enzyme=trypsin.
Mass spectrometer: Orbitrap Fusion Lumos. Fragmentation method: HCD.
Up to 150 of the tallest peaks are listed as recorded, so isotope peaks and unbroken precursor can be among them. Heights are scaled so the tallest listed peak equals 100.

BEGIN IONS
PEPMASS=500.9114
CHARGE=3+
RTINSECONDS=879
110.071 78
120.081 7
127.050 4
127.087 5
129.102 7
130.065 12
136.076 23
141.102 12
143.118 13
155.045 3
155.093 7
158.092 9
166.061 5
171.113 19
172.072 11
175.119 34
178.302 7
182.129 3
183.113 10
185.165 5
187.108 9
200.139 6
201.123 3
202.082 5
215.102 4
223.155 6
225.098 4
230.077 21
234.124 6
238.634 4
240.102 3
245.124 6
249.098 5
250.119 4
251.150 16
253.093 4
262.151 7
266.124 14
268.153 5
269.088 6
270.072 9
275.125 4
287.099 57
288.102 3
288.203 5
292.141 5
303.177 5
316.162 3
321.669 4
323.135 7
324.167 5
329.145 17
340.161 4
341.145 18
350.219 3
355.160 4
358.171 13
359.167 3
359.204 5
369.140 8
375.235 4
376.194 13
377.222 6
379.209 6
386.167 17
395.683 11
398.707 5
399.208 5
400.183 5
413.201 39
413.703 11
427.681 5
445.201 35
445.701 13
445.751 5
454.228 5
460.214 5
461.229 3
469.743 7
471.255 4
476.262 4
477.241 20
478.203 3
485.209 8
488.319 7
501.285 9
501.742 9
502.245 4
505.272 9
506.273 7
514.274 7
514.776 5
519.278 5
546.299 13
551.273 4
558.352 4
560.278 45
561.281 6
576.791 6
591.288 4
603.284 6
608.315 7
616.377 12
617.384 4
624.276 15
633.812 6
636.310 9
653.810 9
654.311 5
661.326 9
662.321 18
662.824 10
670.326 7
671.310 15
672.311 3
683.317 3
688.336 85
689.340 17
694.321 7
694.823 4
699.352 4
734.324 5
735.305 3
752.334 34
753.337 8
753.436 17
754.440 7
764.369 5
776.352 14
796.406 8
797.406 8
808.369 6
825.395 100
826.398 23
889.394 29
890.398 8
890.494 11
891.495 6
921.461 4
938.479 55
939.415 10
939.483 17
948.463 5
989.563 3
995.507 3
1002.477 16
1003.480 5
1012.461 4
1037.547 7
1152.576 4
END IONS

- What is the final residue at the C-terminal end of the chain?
  Arginine, written R.

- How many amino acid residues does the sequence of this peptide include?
  The peptide has 13 residues.

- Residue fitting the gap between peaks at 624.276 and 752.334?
  Subtraction gives 128.058, which matches the residue mass of glutamine (Q) (128.059).

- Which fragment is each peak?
  175.119 = y1 | 262.151 = y2 | 376.194 = y3 | 477.241 = y4 | 624.276 = y5 | 752.334 = y6 | 889.394 = y7 | 445.201 = y7++ | 1002.477 = y8 | 551.273 = y9++ | 694.321 = y12++ | 171.113 = b2 | 400.183 = b4 | 158.092 = y1-NH3 | 245.124 = y2-NH3 | 359.167 = y3-NH3 | 460.214 = y4-NH3 | 560.278 = y5-CH4SO | 688.336 = y6-CH4SO | 734.324 = y6-H2O | 735.305 = y6-NH3 | 825.395 = y7-CH4SO | 413.201 = y7-CH4SO++ | 938.479 = y8-CH4SO | 1037.547 = y9-CH4SO | 519.278 = y9-CH4SO++ | 1152.576 = y10-CH4SO | 662.321 = y12-CH4SO++ | 143.118 = a2 | 287.099 = internal GND | 329.145 = internal NDV | 350.219 = internal VLH | 379.209 = internal LHQ | 386.167 = internal GNDV | 110.071 = immonium H | 288.102 = internal GND M+1 | 413.703 = y7-CH4SO++ M+1 | 445.701 = y7++ M+1 | 561.281 = y5-CH4SO M+1 | 662.824 = y12-CH4SO++ M+1 | 689.340 = y6-CH4SO M+1 | 694.823 = y12++ M+1 | 753.337 = y6 M+1 | 826.398 = y7-CH4SO M+1 | 890.398 = y7 M+1 | 939.483 = y8-CH4SO M+1 | 1003.480 = y8 M+1

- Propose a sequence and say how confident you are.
  1. LGNDVLHQM(+15.99)TNSR, 99%

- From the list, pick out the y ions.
  y1, y2, y3, y4, y5, y6, y7, y8, y9 and y12.